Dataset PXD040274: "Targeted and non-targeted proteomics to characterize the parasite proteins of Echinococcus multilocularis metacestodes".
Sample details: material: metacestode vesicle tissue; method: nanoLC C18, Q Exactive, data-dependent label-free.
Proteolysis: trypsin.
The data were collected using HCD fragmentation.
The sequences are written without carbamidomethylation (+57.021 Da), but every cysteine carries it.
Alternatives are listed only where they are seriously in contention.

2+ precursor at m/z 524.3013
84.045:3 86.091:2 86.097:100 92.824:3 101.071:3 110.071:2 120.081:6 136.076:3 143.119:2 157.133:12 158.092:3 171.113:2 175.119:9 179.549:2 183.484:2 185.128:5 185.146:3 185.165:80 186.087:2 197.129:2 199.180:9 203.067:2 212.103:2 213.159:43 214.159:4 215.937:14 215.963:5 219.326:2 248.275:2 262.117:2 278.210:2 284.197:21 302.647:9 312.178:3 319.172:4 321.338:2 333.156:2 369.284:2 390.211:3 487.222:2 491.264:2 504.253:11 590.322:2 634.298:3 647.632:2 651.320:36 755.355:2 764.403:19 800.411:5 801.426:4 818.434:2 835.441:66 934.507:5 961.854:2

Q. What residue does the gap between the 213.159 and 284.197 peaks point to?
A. Measured gap 71.038 versus residue mass 71.037: a match to alanine (A).

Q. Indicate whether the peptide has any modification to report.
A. Nope.

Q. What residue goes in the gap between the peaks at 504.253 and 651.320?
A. Between the peaks lies a gap of 147.067, matching phenylalanine (F), for which the residue mass is 147.068.

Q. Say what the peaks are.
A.
mz,ion
86.10,L/I immonium
120.08,F immonium
143.12,int VA-CO
157.13,int AI-CO
158.09,y1-NH3
171.11,int VA
175.12,y1
185.13,int AI
185.17,a2
186.09,int NA
213.16,b2
262.12,int FN
284.20,b3
319.17,y3
333.16,int FNA
390.21,y4
487.22,y5-NH3
504.25,y5
634.30,y6-NH3
651.32,y6
764.40,y7
835.44,y8
934.51,y9

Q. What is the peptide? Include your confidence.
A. IVAIFNAGSR
ID confidence: 0.99

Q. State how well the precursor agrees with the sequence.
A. +0.7 ppm, based on a calculated m/z of 524.3009.

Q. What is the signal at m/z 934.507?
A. m/z 934.507, ion y9, the last 9 residues (VAIFNAGSR), charge 1+.

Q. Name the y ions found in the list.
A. y1, y3, y4, y5, y6, y7, y8 and y9.

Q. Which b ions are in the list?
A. b2 and b3.